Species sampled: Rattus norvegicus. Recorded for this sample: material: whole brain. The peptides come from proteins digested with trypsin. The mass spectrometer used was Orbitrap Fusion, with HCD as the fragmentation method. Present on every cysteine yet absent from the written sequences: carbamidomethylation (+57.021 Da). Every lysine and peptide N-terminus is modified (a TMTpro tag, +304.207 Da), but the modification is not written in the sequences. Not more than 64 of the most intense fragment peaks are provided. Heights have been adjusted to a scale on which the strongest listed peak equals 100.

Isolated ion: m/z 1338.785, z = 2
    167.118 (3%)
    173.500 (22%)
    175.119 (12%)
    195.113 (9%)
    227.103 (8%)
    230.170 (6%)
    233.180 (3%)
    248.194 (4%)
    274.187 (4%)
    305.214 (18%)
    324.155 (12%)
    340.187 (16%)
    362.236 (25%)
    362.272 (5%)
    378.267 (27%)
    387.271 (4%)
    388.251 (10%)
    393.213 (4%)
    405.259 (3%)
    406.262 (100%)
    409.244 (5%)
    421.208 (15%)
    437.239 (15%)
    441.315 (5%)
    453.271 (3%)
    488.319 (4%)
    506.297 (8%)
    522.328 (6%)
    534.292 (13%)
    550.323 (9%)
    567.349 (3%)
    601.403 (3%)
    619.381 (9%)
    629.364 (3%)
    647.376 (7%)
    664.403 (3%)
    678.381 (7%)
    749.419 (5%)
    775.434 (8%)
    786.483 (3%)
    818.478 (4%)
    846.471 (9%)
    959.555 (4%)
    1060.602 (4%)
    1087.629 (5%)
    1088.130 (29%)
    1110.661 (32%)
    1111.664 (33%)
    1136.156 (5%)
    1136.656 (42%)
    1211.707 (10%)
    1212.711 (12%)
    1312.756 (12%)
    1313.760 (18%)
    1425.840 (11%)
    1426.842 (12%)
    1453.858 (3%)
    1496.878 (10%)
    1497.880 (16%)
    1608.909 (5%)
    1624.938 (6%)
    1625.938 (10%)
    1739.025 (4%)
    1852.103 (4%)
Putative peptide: TPPPELLQALTTPGGLGQLTLVR (99%)
Monoisotopic mass: 2675.5546 Da
Matched intensity: 64%
Backbone bonds with an ion: 14 of 22
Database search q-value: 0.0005
Organism: Rattus norvegicus
Precursor neutral mass: 2675.555 Da
Order taken from the database: P3-L7, P13-L16, G17-Q18
Matched peaks: b1 = 406.262 | y11 M+1 = 1111.664 | y11 = 1110.661 | a1 = 378.267 | y13 M+1 = 1313.760 | whole tag = 305.214 | y15 M+1 = 1497.880 | int(PEL) = 340.187 | int(PPPE) = 421.208 | int(PPEL) = 437.239 | int(PPPEL) = 534.292 | y14 M+1 = 1426.842 | y1 = 175.119 | y12 M+1 = 1212.711 | int(PPE) = 324.155 | y13 = 1312.756 | y14 = 1425.840 | y12 = 1211.707 | y16 M+1 = 1625.938 | y15 = 1496.878 | int(PPELL) = 550.323 | int(PPPELL) = 647.376 | int(PPELLQ) = 678.381 | y16 = 1624.938 | y22^2 = 1136.156 | y21^2 = 1087.629 | y3 = 387.271 | y2 = 274.187 | y4 = 488.319 | y7 = 786.483 | int(PELL) = 453.271 | y5 = 601.403